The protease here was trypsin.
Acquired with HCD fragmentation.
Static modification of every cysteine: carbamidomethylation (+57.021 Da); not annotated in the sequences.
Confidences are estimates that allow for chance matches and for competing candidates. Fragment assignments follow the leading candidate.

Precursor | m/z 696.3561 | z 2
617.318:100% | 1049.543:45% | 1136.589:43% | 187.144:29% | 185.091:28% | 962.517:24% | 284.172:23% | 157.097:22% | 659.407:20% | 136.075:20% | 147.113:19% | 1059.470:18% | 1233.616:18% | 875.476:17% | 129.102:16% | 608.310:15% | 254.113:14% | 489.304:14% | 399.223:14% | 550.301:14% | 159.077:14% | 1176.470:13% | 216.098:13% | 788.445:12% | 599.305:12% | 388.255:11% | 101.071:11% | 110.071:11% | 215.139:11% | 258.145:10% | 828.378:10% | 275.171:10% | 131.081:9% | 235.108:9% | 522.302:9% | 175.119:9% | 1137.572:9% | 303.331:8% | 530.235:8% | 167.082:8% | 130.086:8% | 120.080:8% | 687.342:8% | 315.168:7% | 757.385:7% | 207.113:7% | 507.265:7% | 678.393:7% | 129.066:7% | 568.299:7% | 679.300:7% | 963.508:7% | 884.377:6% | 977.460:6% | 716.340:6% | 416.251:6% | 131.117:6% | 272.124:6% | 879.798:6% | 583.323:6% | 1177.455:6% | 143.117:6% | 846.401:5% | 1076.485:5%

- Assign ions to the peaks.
  147.11 [y1 +K] | 275.17 [y2 +Q] | 388.26 [y3 +I] | 489.30 [y4 +T] | 659.41 [y6 +GL] | 788.45 [y7 +E] | 875.48 [y8 +S] | 962.52 [y9 +S] | 1049.54 [y10 +S] | 1136.59 [y11 +S] | 1233.62 [y12 +P] | 617.32 [y12++] | 159.08 [b2 +GT] | 129.10 [y1-H2O] | 130.09 [y1-NH3] | 258.15 [y2-NH3] | 608.31 [y12-H2O++] | 131.08 [a2] | 687.34 [prec-H2O++] | 157.10 [internal PS-CO] | 167.08 [internal PS-H2O] | 185.09 [internal PS] | 187.14 [internal LT-CO] | 215.14 [internal LT] | 254.11 [internal PSS-H2O] | 272.12 [internal PSS] | 101.07 [imm. Q]

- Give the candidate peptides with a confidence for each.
  GTPSSSSEGLTIQK
Match confidence: 99%

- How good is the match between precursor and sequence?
  Error in ppm: +2.6 (calculated m/z 696.3543).

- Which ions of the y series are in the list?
  y1, y2, y3, y4, y6, y7, y8, y9, y10, y11 and y12.